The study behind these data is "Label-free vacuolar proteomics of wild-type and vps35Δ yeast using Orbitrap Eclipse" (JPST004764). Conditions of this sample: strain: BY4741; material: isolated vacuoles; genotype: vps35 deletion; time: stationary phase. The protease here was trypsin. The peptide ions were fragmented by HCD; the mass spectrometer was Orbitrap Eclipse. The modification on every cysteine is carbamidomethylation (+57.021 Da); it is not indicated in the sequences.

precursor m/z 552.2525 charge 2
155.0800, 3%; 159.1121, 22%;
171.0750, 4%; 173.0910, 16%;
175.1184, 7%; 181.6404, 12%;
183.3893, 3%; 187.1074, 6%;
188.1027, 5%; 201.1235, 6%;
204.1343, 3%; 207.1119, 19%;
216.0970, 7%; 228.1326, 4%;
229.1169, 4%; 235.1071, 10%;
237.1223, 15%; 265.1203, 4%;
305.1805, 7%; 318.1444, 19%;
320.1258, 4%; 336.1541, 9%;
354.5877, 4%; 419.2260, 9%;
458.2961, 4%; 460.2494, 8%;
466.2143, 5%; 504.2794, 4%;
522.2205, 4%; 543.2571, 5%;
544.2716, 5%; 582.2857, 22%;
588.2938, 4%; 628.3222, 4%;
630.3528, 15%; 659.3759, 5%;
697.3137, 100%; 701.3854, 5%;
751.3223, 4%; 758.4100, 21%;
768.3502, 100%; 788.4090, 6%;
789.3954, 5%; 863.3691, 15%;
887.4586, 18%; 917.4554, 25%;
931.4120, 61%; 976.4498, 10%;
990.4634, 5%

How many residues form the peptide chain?
10 amino acid residues.

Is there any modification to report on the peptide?
Yes. What should be reported: deamidation on N5.

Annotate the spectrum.
y3 (305.1805) | y4 (419.2260) | y5 (582.2857) | y6 (697.3137) | y7 (768.3502) | y8 (931.4120) | y8^2 (466.2143) | b2 (173.0910) | b3 (336.1541) | b5 (522.2205) | y2-NH3 (201.1235) | y7-NH3 (751.3223) | b2-H2O (155.0800) | b3-H2O (318.1444) | YA-CO internal (207.1119) | YA internal (235.1071)

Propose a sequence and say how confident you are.
1. ATYAN(+0.98)YNSAK | almost certain, 99%

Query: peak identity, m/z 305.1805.
Peak m/z 305.1805 -> y3: the last 3 residues (SAK), charge 1+.

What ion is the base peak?
m/z: 697.3137 | Ion: y6 | Description: the last 6 residues (NYNSAK), charge 1+

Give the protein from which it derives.
V-type proton ATPase subunit C (VMA5, P31412), residues 147 to 156.

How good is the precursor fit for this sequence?
The calculated m/z is 552.2538, so the error is -2.4 ppm.